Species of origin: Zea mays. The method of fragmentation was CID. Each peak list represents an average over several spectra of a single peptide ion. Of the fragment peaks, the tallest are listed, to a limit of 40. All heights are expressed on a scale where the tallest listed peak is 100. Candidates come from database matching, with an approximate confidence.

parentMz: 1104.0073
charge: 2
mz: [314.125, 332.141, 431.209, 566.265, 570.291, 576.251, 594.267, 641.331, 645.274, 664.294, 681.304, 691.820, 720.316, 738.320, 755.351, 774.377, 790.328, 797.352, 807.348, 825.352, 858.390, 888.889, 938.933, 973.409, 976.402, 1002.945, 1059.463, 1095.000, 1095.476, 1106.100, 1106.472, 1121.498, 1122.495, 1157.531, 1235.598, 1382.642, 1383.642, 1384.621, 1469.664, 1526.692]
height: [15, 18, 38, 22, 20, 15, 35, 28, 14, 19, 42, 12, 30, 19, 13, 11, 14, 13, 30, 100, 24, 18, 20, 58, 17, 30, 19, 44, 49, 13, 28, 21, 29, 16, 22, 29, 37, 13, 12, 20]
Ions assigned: 570.291 y4 | 641.331 y5 +A | 858.390 y7 +GC[Carbamidomethyl] | 973.409 y8 +D | 1157.531 y10 +AI | 1382.642 y12 +PQ | 691.820 y12++ | 1469.664 y13 +S | 1526.692 y14 +G | 888.889 y16++ +YS | 1002.945 y18++ +EV | 332.141 b3 +TTE | 431.209 b4 +V | 594.267 b5 +Y | 681.304 b6 +S | 738.320 b7 +G | 825.352 b8 +S | 1121.498 b11 +PQA | 314.125 b3-H2O | 576.251 b5-H2O | 720.316 b7-H2O | 797.352 a8 | 1095.000 precursor-H2O++ | 1095.476 precursor-NH3++ | 1383.642 y12 isotope
Candidates, best first:
1) TTEVYSGSPQAIDGC[Carbamidomethyl]ATFFR, probability 0.99
Modifications: carbamidomethylation on C15 | Elemental formula: C96H143N25O33S | Residues whose order the peaks leave open: P9-Q10, G14-C15, T17-R20